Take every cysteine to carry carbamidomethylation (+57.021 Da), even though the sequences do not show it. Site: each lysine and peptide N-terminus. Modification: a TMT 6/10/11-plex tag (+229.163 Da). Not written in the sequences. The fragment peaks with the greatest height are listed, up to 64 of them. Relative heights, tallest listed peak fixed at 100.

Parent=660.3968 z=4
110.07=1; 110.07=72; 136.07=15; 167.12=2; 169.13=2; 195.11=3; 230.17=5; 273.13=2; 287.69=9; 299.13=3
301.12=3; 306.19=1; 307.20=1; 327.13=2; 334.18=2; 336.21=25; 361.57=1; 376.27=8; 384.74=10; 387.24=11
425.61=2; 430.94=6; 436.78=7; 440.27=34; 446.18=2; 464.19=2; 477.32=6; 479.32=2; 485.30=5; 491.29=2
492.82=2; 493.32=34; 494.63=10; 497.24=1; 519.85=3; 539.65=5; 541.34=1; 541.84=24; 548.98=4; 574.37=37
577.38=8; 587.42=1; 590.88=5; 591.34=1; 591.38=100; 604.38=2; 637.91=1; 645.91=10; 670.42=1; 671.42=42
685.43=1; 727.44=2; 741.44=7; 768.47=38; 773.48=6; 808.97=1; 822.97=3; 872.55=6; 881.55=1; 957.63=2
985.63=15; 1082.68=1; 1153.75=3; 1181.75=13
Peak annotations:
- y_1 +K, 376.27
- y_2 +T, 477.32
- y_3 +P, 574.37
- y_3²⁺, 287.69
- y_4 +P, 671.42
- y_4²⁺, 336.21
- y_5 +P, 768.47
- y_5²⁺, 384.74
- y_6 +I, 881.55
- b_1 +K, 587.42
- b_3 +AD, 773.48
- b_3²⁺, 387.24
- b_4 +V, 872.55
- b_4²⁺, 436.78
- b_5 +I, 985.63
- b_5²⁺, 493.32
- b_6 +P, 1082.68
- b_6²⁺, 541.84
- b_7 +V, 1181.75
- b_7²⁺, 591.38
- b_8³⁺ +H, 440.27
- b_9²⁺ +Y, 741.44
- b_9³⁺, 494.63
- b_10²⁺ +Y, 822.97
- b_10³⁺, 548.98
- a_5, 957.63
- a_7, 1153.75
- int(PP-CO), 167.12
- int(PP), 195.11
- int(HY-CO), 273.13
- int(YY-CO), 299.13
- int(HY), 301.12
- int(YY), 327.13
- int(PVH), 334.18
- int(HYY), 464.19
- int(PVHY), 497.24
- immonium H, 110.07
- immonium Y, 136.07
- cleaved tag, 230.17
Plausible peptides:
  KADVIPVHYYLIPPPTK: 0.99
Monoisotopic mass: 2637.5867 Da
Explained intensity: 89%
Cleavages seen: 15 of 16
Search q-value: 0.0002
Order not shown by the fragments: A2-D3

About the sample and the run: The analysed material came from Mus musculus. Enzymatic digestion was performed using trypsin. The instrument in this experiment was Orbitrap Exploris 240; ions were fragmented by HCD.